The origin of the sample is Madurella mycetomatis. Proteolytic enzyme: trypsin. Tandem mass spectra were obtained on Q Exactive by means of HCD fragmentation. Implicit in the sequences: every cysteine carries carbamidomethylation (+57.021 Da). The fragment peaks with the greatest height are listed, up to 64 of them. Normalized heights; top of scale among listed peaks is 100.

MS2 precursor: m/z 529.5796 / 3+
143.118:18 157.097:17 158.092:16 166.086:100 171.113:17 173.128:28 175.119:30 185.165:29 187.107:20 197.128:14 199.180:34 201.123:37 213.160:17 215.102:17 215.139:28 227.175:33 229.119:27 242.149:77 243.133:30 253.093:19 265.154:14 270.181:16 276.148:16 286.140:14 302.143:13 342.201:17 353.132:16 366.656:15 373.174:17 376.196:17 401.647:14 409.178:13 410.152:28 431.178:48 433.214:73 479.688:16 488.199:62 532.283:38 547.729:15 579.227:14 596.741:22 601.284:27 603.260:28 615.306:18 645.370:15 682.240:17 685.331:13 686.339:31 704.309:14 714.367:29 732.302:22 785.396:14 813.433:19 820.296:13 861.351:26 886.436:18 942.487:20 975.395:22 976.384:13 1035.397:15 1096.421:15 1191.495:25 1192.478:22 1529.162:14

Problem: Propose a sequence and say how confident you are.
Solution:
* GVHDGHEENFSIVF (confident)

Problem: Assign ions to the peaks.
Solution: 157.097 b2; 166.086 y1; 265.154 y2; 276.148 b3-H2O; 366.656 b7(2+); 431.178 b8(2+); 479.688 b9-NH3(2+); 488.199 b9(2+); 596.741 b11-NH3(2+); 603.260 b6; 704.309 a7; 732.302 b7; 861.351 b8; 975.395 b9

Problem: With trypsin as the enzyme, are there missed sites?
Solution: The peptide contains none.

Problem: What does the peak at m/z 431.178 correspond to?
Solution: The m/z 431.178 peak is b8(2+), meaning the first 8 residues (GVHDGHEE), charge 2+.

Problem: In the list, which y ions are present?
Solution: y1 and y2.

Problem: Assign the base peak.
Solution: Ion: y1. m/z: 166.086. Corresponds to the last residue (F), charge 1+.